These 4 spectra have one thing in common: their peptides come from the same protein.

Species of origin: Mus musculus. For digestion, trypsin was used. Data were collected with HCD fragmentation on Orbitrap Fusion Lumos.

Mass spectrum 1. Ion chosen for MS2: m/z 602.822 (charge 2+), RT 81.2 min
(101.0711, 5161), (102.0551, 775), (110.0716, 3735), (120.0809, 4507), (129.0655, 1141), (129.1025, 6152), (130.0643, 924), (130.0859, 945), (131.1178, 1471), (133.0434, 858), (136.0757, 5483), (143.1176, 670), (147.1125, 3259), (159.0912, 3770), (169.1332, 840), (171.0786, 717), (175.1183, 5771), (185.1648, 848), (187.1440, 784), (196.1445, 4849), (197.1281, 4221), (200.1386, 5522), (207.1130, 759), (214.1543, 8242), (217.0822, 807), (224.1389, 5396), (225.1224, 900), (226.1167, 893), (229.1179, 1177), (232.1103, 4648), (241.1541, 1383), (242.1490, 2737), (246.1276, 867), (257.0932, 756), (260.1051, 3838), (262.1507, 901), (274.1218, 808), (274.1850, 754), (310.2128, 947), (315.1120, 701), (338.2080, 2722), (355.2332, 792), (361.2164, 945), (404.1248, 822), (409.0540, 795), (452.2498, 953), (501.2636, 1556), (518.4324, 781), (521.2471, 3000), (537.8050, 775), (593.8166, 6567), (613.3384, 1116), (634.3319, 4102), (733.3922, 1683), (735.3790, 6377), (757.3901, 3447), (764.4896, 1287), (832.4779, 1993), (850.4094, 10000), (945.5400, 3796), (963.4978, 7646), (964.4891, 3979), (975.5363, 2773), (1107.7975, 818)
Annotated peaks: 175.1183 (y1), 274.1850 (y2), 361.2164 (y3), 521.2471 (y4), 634.3319 (y5), 735.3790 (y6), 850.4094 (y7), 963.4978 (y8), 242.1490 (b2), 355.2332 (b3), 224.1389 (b2-H2O), 225.1224 (b2-NH3), 338.2080 (b3-NH3), 452.2498 (b4-H2O), 101.0711 (a1), 214.1543 (a2), 593.8166 (p-H2O++), 217.0822 (DT internal), 229.1179 (ID internal), 246.1276 (LC[+57.0215]-CO internal), 274.1218 (LC[+57.0215] internal), 133.0434 (immonium C(cam))
Possible identities:
* QLIDTLC[+57.0215]SVR (0.99)

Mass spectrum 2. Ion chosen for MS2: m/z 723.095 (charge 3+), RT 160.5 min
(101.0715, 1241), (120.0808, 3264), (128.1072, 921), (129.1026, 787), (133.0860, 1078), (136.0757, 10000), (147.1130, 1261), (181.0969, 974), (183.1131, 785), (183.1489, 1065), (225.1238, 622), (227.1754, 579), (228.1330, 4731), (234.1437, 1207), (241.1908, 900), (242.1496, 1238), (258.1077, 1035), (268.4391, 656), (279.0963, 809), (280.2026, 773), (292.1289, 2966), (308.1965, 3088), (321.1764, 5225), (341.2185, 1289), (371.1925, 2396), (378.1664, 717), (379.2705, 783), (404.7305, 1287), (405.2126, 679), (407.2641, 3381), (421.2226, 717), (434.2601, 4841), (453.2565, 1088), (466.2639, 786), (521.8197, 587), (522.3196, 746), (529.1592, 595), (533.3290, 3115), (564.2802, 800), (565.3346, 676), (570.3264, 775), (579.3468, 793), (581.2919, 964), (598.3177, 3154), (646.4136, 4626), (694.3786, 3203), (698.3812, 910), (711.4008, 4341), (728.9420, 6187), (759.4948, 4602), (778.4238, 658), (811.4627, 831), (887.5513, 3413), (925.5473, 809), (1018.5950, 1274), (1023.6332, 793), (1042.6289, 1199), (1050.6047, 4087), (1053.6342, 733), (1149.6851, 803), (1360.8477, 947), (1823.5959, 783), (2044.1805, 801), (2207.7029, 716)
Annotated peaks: 147.1130 (y1), 234.1437 (y2), 321.1764 (y3), 434.2601 (y4), 533.3290 (y5), 646.4136 (y6), 759.4948 (y7), 887.5513 (y8), 1050.6047 (y9), 1149.6851 (y10), 728.9420 (y13++), 228.1330 (b2), 341.2185 (b3), 598.3177 (b5), 711.4008 (b6), 1018.5950 (b9), 129.1026 (y1-H2O), 581.2919 (b5-NH3), 694.3786 (b6-NH3), 570.3264 (a5), 227.1754 (LL internal), 242.1496 (LQ internal), 258.1077 (QE internal), 292.1289 (YQ internal), 308.1965 (IPP internal), 371.1925 (LQE internal), 405.2126 (YQL internal), 407.2641 (PPLV internal), 698.3812 (PPLVYQ internal), 101.0715 (immonium Q), 136.0757 (immonium Y)
Possible identities:
* LNLQEIPPLVYQLLVLSSK (0.99)

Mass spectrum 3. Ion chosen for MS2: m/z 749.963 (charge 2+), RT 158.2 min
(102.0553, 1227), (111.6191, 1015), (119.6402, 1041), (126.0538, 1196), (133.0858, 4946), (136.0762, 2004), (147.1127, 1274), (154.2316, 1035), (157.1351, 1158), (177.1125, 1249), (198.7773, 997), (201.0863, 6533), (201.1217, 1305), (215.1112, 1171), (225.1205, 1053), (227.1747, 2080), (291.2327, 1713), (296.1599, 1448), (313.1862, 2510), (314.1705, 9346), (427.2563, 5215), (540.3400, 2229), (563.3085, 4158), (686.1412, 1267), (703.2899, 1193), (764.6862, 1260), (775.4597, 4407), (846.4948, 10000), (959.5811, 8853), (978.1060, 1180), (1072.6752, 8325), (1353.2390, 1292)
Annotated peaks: 563.3085 (y5), 775.4597 (y7), 846.4948 (y8), 959.5811 (y9), 1072.6752 (y10), 201.0863 (b2), 314.1705 (b3), 427.2563 (b4), 540.3400 (b5), 296.1599 (b3-H2O), 102.0553 (a1), 201.1217 (LS internal), 227.1747 (LL internal)
Possible identities:
* EALLLIAVLSTLSR (0.99)

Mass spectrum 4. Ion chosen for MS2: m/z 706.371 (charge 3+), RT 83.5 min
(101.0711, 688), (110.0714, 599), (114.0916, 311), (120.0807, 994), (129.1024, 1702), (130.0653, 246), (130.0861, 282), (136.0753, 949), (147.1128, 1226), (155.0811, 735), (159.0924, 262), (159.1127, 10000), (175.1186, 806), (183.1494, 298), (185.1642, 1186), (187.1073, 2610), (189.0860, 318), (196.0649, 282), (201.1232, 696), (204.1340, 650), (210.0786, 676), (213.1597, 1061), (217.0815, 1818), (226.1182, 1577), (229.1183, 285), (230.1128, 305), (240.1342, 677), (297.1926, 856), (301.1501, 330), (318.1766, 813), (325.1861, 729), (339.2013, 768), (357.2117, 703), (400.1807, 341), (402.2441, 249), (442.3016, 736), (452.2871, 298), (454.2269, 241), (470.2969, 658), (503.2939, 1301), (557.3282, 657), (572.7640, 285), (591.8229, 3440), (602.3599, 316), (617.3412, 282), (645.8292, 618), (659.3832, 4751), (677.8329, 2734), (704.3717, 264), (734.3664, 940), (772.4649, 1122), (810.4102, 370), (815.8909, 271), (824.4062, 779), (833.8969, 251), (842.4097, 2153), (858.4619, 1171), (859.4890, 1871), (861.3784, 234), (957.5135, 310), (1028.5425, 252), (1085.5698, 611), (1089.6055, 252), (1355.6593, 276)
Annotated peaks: 175.1186 (y1), 402.2441 (y3), 503.2939 (y4), 602.3599 (y5), 659.3832 (y6), 772.4649 (y7), 859.4890 (y8), 824.4062 (y15++), 213.1597 (b2), 357.2117 (b4), 470.2969 (b5), 815.8909 (y15-NH3++), 339.2013 (b4-H2O), 452.2871 (b5-H2O), 185.1642 (a2), 442.3016 (a5), 400.1807 (PSSQ internal), 101.0711 (immonium Q)
Possible identities:
* VLGSLPSSQC[+57.0215]TQSIGVTQVR (0.99)

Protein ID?
Fanconi anemia group I protein homolog (Fanci, Q8K368).

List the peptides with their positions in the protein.
QLIDTLCSVR (159-168), LNLQEIPPLVYQLLVLSSK (205-223), VLGSLPSSQCTQSIGVTQVR (548-567), EALLLIAVLSTLSR (977-990).

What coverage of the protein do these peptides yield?
Coverage 5% (63/1330 residues).